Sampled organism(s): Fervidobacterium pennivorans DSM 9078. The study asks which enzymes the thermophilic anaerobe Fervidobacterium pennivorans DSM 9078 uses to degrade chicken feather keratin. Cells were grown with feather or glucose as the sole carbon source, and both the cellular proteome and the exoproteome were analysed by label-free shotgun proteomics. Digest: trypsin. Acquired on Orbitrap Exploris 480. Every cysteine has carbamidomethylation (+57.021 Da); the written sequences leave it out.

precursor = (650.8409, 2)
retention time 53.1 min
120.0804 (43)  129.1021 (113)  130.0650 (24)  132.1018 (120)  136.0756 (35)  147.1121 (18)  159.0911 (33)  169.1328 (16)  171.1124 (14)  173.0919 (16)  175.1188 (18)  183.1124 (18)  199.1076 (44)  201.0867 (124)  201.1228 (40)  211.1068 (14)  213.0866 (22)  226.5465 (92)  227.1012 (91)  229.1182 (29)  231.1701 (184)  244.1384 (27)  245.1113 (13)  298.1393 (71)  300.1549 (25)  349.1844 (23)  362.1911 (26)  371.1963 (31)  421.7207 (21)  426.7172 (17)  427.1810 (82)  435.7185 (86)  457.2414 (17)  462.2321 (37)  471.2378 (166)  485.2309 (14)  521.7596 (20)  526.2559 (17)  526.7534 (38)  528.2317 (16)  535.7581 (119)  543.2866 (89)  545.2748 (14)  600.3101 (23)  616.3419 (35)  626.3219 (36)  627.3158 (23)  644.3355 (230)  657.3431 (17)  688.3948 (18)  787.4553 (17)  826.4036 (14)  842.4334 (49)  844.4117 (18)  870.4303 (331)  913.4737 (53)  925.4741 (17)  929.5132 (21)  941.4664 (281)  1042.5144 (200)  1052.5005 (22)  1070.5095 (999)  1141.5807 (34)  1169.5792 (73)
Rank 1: SRLGETPEAEVL 99%
Mods: none
Molecular formula: C55H93N15O21
Precursor error: +0.2 ppm
Explained intensity: 84%
Backbone bonds with an ion: 8 of 11
Source protein: Small ribosomal subunit protein uS17 (rpsQ, H9UD88)
Cleavage: one end was not made by the enzyme
Explained peaks: 132.1018 = y1 | 171.1124 = internal-LG | 173.0919 = internal-EA-CO | 199.1076 = internal-TP | 201.0867 = internal-EA | 201.1228 = internal-EV-CO | 211.1068 = internal-EV-H2O | 227.1012 = internal-PE | 229.1182 = internal-EV | 231.1701 = y2 | 244.1384 = b2 | 298.1393 = internal-PEA | 300.1549 = internal-LGE | 362.1911 = b7-H2O 2+ | 371.1963 = b7 2+ | 426.7172 = b8-H2O 2+ | 427.1810 = internal-PEAE | 435.7185 = b8 2+ | 462.2321 = b9-H2O 2+ | 471.2378 = b9 2+ | 526.2559 = b5-NH3 | 526.7534 = b10-H2O 2+ | 535.7581 = b10 2+ | 543.2866 = b5 | 616.3419 = a6 | 626.3219 = b6-H2O | 644.3355 = b6 | 657.3431 = y6 | 842.4334 = a8 | 870.4303 = b8 | 913.4737 = a9 | 941.4664 = b9 | 1042.5144 = a10 | 1052.5005 = b10-H2O | 1070.5095 = b10 | 1141.5807 = a11 | 1169.5792 = b11